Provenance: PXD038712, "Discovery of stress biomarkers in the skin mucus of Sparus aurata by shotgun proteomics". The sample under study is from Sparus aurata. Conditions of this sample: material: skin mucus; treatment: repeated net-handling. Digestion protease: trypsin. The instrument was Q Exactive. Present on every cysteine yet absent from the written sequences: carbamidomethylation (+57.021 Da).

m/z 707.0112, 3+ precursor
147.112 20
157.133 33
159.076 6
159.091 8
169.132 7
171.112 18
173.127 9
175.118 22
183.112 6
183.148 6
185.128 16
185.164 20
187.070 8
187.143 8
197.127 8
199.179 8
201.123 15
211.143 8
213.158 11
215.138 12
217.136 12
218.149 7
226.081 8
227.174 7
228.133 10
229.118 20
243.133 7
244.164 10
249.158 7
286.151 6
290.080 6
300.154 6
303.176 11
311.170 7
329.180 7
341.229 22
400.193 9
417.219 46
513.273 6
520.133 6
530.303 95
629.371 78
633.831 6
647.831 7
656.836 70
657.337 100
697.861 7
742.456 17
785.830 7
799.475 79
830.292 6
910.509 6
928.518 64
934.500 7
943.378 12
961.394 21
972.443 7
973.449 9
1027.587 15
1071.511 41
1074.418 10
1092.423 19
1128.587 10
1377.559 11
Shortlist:
1. LGGTIDDCEMVEGLVLNQR (prob. 99%)
Calculated monoisotopic mass: 2118.0085 Da | Bonds covered: 13 of 18 | Organism: Sparus aurata | Neutral mass: 2118.012 Da | Stretches of unproven order: L1-G2, I5-E9
Fragment annotation:
| m/z | ion |
|---|---|
| 159.08 | int GT |
| 171.11 | b2 |
| 175.12 | y1 |
| 185.16 | int LV-CO |
| 187.07 | int EG |
| 187.14 | int TI-CO |
| 197.13 | int TI-H2O |
| 201.12 | int ID-CO |
| 213.16 | int LV |
| 215.14 | int TI |
| 228.13 | b3 |
| 229.12 | int ID |
| 286.15 | y2-NH3 |
| 290.08 | int CE |
| 300.15 | int EGL |
| 303.18 | y2 |
| 311.17 | b4-H2O |
| 329.18 | b4 |
| 400.19 | y3-NH3 |
| 417.22 | y3 |
| 513.27 | y4-NH3 |
| 520.13 | int DDCE |
| 530.30 | y4 |
| 629.37 | y5 |
| 742.46 | y6 |
| 799.48 | y7 |
| 910.51 | y8-H2O |
| 928.52 | y8 |
| 943.38 | b9-H2O |
| 961.39 | b9 |
| 1027.59 | y9 |
| 1074.42 | b10-H2O |
| 1092.42 | b10 |
| 1377.56 | b13 |